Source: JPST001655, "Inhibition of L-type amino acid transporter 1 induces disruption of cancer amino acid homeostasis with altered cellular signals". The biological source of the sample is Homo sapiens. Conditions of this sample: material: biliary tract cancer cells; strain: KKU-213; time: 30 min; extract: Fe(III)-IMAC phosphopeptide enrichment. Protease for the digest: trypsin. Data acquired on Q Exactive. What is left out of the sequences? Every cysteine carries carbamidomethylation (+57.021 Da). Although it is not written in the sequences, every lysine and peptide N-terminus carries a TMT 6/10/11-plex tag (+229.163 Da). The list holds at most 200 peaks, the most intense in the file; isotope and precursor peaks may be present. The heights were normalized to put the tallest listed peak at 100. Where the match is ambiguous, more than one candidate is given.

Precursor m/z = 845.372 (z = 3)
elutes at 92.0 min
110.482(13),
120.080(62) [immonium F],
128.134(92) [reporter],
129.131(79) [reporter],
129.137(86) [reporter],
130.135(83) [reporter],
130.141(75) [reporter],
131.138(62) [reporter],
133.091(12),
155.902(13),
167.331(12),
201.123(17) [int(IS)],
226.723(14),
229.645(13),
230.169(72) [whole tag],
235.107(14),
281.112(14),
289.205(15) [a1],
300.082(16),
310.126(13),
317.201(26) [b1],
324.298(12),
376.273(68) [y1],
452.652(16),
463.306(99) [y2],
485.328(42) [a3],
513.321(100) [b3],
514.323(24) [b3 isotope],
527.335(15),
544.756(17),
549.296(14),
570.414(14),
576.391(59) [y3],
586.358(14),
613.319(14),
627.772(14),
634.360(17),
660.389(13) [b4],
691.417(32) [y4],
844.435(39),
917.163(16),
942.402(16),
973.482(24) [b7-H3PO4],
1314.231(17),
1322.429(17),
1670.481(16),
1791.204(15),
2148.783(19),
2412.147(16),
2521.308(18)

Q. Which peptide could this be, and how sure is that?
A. SPVFS[Phospho]DEDS[Phospho]DLDFDISK, probability 0.99

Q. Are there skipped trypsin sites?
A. None were missed.

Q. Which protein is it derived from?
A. U3 small nucleolar ribonucleoprotein protein MPP10 (MPHOSPH10, O00566), residues 163 to 179.